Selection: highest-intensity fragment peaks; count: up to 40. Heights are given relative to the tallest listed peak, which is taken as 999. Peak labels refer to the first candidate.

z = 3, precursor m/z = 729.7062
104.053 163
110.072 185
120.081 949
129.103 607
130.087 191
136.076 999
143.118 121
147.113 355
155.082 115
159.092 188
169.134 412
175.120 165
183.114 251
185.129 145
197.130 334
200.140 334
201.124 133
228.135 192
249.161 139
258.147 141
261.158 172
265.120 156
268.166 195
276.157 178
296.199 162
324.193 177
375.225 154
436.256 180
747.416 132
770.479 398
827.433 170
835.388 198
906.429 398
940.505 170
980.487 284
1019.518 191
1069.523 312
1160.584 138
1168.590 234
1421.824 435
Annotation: Imm-M at 104.053, Imm-F at 120.081, y1-H2O at 129.103, y1-NH3 at 130.087, y1 at 147.113, b2 at 155.082, internal-LA at 185.129, y2-H2O at 258.147, b3 at 268.166, y2 at 276.157, y3 at 375.225, b5 at 436.256, y7 at 835.388, y8 at 906.429, b10-H2O at 980.487, y9 at 1019.518, b11 at 1069.523, b12 at 1168.590
Putative IDs:
1. PGLPAFQDTAAVLAEEMAVEK, firm
Modified residues: none
Precursor error: +1.8 ppm
Protein match: D-ribose pyranase (rbsD, P36946)
Residues: 46-66
Observed mass: 2186.097 Da
Order not shown by the fragments: P1-G2, P4-A5, F6-A11, E15-A18

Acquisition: The biological source of the sample is Bacillus subtilis subsp. subtilis str. 168. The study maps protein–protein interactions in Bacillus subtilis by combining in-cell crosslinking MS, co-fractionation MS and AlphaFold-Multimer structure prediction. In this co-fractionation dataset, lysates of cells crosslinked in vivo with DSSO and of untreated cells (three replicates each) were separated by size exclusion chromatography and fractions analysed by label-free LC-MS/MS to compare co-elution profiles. Recorded for this sample: strain: 168. Proteins were cut into peptides with trypsin. The instrument used was Q Exactive.